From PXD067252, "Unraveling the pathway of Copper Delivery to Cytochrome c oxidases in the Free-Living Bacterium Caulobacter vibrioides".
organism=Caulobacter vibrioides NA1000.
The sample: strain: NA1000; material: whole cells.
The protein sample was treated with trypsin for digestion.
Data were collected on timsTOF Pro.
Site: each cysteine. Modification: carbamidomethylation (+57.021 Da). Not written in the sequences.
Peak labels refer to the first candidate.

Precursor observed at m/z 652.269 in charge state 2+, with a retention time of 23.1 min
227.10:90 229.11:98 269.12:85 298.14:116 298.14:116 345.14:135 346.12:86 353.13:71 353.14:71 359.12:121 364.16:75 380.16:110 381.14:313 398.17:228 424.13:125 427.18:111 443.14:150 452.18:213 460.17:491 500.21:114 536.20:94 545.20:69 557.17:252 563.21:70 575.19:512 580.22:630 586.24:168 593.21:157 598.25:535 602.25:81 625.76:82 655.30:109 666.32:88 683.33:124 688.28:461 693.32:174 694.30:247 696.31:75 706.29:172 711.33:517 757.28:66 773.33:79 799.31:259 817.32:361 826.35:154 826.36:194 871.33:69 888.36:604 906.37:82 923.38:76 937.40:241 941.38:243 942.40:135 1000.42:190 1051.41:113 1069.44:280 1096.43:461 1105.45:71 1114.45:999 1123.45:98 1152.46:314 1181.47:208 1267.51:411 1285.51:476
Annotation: y(5) = 593.21 | y(6) +I = 706.29 | y(8) +AE = 906.37 | b(3) +NGP = 269.12 | b(4) +E = 398.17 | b(6) +AE = 598.25 | b(7) +I = 711.33 | b(8) +D = 826.36 | b(9) +D = 941.38 | b(10) +Q = 1069.44 | y(3)-H2O = 345.14 | y(3)-NH3 = 346.12 | y(4)-H2O = 460.17 | y(5)-H2O = 575.19 | y(6)-H2O = 688.28 | y(7)-H2O = 817.32 | y(8)-H2O = 888.36 | y(10)-H2O = 1114.45 | b(4)-H2O = 380.16 | b(4)-NH3 = 381.14 | b(5)-NH3 = 452.18 | b(7)-H2O = 693.32 | b(7)-NH3 = 694.30 | b(9)-H2O = 923.38 | b(10)-H2O = 1051.41 | b(11)-H2O = 1152.46 | internal-PE = 227.10 | internal-DDQ = 359.12 | internal-PEAE = 427.18 | internal-PEAEID = 655.30
Best hit: NGPEAEIDDQTD
Reliability: confident, 99%
Mods: none | Chemical formula: C51H78N14O26 | Calculated mass: 1302.5212 Da | Share of listed intensity explained: 59% | Cleavages seen: 7 of 11 | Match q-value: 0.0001 | Source protein: UPF0339 protein CC_2965 (CC_2965, Q9A478) | Residues: 48-59 | Species: Caulobacter vibrioides | Neutral mass: 1302.523 Da | Order not shown by the fragments: N1-P3, A5-E6, T11-D12